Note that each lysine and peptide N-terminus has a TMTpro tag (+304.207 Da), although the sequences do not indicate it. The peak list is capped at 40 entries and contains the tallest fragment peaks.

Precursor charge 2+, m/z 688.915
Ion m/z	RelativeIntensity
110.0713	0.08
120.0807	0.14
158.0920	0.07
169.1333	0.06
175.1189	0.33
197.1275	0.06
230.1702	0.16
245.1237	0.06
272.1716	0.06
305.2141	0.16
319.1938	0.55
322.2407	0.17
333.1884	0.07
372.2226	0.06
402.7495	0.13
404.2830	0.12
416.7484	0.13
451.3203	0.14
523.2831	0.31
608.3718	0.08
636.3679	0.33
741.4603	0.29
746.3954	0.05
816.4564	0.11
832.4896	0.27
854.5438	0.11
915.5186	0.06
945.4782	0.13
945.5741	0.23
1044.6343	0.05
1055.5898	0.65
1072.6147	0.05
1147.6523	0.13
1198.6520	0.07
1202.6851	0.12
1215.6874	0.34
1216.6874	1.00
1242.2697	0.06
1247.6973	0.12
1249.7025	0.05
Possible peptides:
1. W(+31.99)LPVLVASR (90%)
Formula: C58[13C]7H106N14[15N]2O16 | Organism: Mus musculus | Precursor neutral mass: 1375.815 Da | Stretches of unproven order: P3-V4, A7-S8
Ions assigned:
175.1189 y1
333.1884 y3
741.4603 y7
854.5438 y8
523.2831 b1
636.3679 b2
832.4896 b4
945.5741 b5
1044.6343 b6
158.0920 y1-NH3
245.1237 y2-NH3
608.3718 a2
305.2141 whole tag

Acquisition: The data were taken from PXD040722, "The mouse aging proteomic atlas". The sample derives from Mus musculus. The sample: strain: C57BL/6J; genotype: wild type; mixed in run: ages 6, 15, 24 and 30 months. Proteins were cut into peptides with trypsin. Tandem mass spectra were obtained on Orbitrap Fusion Lumos.